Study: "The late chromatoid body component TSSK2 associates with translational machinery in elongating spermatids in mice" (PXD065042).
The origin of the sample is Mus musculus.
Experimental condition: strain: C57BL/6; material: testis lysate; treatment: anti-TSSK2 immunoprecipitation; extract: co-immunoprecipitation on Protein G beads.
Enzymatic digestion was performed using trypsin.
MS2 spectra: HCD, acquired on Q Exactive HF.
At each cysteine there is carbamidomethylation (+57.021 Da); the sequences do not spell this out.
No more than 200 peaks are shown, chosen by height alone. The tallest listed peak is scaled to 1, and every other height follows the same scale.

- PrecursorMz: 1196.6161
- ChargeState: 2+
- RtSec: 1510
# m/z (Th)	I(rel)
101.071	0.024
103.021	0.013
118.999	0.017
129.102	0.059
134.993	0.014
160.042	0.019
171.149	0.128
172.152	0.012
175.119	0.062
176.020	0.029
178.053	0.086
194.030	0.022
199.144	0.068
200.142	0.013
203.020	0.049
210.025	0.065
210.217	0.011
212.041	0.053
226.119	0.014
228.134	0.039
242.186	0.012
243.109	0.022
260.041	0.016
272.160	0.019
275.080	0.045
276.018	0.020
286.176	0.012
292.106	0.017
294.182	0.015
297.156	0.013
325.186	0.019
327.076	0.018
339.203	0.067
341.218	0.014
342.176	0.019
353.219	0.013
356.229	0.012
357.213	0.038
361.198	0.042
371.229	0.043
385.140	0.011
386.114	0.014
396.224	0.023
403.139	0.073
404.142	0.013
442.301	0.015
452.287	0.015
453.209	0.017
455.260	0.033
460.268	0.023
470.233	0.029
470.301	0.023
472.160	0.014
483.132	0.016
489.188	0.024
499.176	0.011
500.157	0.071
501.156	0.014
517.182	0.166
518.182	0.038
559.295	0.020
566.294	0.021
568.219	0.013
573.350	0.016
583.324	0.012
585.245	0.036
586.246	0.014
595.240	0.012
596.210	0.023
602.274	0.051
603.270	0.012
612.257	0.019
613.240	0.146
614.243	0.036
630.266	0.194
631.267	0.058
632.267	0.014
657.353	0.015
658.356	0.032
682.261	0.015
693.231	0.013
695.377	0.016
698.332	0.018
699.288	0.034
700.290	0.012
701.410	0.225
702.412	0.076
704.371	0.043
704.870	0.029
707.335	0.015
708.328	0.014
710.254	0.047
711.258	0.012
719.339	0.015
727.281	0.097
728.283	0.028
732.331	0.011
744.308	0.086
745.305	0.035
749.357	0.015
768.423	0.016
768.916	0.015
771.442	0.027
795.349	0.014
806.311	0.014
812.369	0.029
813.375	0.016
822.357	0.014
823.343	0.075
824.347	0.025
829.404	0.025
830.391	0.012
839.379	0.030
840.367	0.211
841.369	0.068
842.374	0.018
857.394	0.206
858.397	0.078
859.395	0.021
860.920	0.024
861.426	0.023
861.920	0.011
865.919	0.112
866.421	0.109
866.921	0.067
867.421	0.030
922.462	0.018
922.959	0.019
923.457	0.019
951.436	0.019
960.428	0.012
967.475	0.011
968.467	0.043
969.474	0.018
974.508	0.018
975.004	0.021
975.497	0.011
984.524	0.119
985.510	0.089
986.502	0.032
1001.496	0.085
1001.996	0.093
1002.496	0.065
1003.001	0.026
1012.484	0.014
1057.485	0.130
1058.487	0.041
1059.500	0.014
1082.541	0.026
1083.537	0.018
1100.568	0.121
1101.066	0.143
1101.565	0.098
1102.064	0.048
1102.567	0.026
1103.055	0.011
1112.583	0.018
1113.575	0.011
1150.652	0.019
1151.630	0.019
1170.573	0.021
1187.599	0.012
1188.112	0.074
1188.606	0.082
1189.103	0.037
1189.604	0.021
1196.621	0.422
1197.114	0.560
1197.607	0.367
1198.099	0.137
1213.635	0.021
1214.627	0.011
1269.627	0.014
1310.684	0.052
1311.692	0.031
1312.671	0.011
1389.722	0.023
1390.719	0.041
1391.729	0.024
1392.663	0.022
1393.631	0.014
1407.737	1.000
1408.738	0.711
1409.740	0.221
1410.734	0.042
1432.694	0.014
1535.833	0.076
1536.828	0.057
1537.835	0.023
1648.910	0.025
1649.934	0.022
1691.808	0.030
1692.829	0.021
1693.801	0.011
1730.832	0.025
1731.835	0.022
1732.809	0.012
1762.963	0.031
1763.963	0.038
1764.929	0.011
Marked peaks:
imm(Q)	101.071
y1	175.119
internal QP	226.119
internal NI	228.134
internal LK	242.186
internal NQ	243.109
b2	275.080
internal QPA	297.156
internal INL	341.218
internal NIN	342.176
internal NLK	356.229
y2	361.198
b3-NH3	386.114
b3	403.139
b3 isotope	404.142
internal NINL	455.260
y3	460.268
internal NQNI	470.233
a4	489.188
b4-H2O	499.176
b4-NH3	500.157
b4-NH3 isotope	501.156
b4	517.182
b4 isotope	518.182
y4	573.350
a5	602.274
b5-H2O	612.257
b5-NH3	613.240
b5-NH3 isotope	614.243
b5	630.266
b5 isotope	631.267
b5 2nd isotope	632.267
y5	701.410
y5 isotope	702.412
y12²⁺	704.371
y12²⁺ isotope	704.870
b6-NH3	727.281
b6-NH3 isotope	728.283
b6	744.308
b6 isotope	745.305
y13²⁺	768.423
a7	829.404
b7-H2O	839.379
b7-NH3	840.367
b7-NH3 isotope	841.369
b7-NH3 2nd isotope	842.374
b7	857.394
b7 isotope	858.397
b7 2nd isotope	859.395
b8-H2O	967.475
b8-NH3	968.467
b8-NH3 isotope	969.474
y8	984.524
b9	1082.541
b9 isotope	1083.537
y9	1112.583
parent-H2O²⁺	1187.599
y10	1213.635
y11	1310.684
y11 isotope	1311.692
y12-H2O	1389.722
y12-NH3	1390.719
y12-NH3 isotope	1391.729
y12	1407.737
y12 isotope	1408.738
y12 2nd isotope	1409.740
y12 3rd isotope	1410.734
y13	1535.833
y13 isotope	1536.828
y13 2nd isotope	1537.835
y14	1648.910
b15	1691.808
y15	1762.963
y15 isotope	1763.963
Plausible peptides: {"CNQNINLKPPTQPADQLVWR": "high, 99%"}
Elemental formula: C104H166N32O31S; Theoretical neutral mass: 2391.2117 Da; Precursor mass error: +2.5 ppm; Cleavages seen: 16 of 19; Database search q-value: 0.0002; Source protein: 85/88 kDa calcium-independent phospholipase A2 (Pla2g6, P97819); Protein's organism: Mus musculus; Precursor neutral mass: 2391.218 Da